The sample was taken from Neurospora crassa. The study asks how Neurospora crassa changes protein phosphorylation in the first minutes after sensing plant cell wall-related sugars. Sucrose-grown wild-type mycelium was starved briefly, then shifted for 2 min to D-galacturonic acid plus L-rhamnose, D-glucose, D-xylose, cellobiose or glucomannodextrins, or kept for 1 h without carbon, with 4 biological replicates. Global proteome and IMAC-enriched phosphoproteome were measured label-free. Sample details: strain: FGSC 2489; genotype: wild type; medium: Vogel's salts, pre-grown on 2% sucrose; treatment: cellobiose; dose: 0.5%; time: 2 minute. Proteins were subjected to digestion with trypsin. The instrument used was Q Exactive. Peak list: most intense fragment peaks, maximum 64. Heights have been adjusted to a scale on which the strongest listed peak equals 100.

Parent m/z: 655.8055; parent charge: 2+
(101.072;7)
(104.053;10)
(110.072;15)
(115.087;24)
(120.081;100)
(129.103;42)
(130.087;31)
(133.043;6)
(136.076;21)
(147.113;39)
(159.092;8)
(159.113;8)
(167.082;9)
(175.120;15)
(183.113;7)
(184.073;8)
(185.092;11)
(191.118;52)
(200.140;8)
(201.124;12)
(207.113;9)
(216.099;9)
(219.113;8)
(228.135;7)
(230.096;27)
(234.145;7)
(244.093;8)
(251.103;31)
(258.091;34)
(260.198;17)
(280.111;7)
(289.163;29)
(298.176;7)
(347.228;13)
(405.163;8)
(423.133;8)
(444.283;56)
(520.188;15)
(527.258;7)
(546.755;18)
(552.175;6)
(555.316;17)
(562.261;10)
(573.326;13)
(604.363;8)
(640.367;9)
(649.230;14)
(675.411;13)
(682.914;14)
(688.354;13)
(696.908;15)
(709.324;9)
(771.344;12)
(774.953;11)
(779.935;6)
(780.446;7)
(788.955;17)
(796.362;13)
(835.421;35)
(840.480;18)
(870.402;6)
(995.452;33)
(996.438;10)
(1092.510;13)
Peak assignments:
m/z 147.113: y1 +K
m/z 260.198: y2 +L
m/z 347.228: y3 +S
m/z 444.283: y4 +P
m/z 573.326: y5 +E
m/z 688.354: y6 +D
m/z 835.421: y7 +F
m/z 995.452: y8 +C(cam)
m/z 1092.510: y9 +P
m/z 546.755: y9++
m/z 219.113: b2 +AF
m/z 129.103: y1-H2O
m/z 130.087: y1-NH3
m/z 555.316: y5-H2O
m/z 191.118: a2
m/z 167.082: int(PS-H2O)
m/z 183.113: int(SL-H2O)
m/z 185.092: int(PS)
m/z 201.124: int(SL)
m/z 230.096: int(PC(cam)-CO)
m/z 258.091: int(PC(cam))
m/z 298.176: int(PSL)
m/z 405.163: int(FPC(cam))
m/z 423.133: int(C(cam)FD)
m/z 520.188: int(PC(cam)FD)
m/z 552.175: int(C(cam)FDE)
m/z 649.230: int(PC(cam)FDE)
m/z 120.081: F immonium
m/z 133.043: C(cam) immonium
Match: AFPC(cam)FDEPSLK (confidence 0.99)
PTMs: carbamidomethylation on C4
Calculated mass: 1309.6013 Da
Intensity explained: 61%
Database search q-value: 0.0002
Protein match: Aminopeptidase (NCU09228, Q7S394)